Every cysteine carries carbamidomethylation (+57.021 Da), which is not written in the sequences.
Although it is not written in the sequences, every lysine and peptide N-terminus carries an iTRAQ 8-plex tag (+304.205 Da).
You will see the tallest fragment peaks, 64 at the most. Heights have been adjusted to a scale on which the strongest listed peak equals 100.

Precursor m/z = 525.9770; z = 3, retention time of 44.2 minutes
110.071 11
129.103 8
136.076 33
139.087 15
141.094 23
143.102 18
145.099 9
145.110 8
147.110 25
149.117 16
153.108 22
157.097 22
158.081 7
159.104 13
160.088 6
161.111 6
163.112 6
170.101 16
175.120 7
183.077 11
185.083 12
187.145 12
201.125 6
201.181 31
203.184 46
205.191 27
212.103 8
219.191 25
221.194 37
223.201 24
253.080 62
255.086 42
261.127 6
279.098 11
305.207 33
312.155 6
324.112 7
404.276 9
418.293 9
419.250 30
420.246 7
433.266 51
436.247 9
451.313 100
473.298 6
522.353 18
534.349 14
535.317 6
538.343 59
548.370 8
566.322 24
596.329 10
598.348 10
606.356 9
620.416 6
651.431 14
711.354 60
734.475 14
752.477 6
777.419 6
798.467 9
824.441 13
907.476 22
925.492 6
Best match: QYDLTLSK
P(correct): 99%
Theoretical neutral mass: 1574.9129 Da
Precursor error: -2.4 ppm
Explained intensity: 35%
Bond coverage: 7 of 7
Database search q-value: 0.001
Precursor neutral mass: 1574.909 Da
Order taken from the database: none
Explained peaks: 451.313 -> y1 | 538.343 -> y2 | 651.431 -> y3 | 752.477 -> y4 | 433.266 -> b1 | 596.329 -> b2 | 711.354 -> b3 | 824.441 -> b4 | 925.492 -> b5 | 734.475 -> y4-H2O | 907.476 -> b5-H2O | 136.076 -> imm(Y) | 305.207 -> intact tag

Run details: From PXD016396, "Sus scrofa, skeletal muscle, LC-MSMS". Sample organism: Sus scrofa domesticus. The digestion used trypsin. Measured on Orbitrap Fusion (HCD).